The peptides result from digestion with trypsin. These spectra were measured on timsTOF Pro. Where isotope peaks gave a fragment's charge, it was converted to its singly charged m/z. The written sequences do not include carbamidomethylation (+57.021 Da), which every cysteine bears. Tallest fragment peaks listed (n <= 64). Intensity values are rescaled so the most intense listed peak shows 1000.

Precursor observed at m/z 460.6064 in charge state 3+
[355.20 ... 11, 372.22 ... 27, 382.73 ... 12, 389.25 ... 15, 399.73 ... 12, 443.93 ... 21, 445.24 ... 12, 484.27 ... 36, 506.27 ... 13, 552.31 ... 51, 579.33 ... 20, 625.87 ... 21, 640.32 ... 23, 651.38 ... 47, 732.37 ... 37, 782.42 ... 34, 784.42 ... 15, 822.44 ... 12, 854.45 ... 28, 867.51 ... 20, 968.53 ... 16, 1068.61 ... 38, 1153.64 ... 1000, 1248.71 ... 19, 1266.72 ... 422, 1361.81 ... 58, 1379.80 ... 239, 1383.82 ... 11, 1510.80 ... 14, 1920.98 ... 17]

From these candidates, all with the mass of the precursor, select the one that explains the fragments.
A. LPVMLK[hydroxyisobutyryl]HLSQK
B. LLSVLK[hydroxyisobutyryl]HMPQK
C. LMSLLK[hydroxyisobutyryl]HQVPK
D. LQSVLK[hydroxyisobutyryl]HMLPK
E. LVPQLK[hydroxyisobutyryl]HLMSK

Choice B (LLSVLK[hydroxyisobutyryl]HMPQK).

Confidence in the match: strong
Explained peaks: 372.22 [y3] | 640.32 [y5] | 854.45 [y6] | 484.27 [y7++] | 1153.64 [y9] | 1266.72 [y10] | 355.20 [y3-NH3] | 1248.71 [y10-H2O] | 1379.80 [p]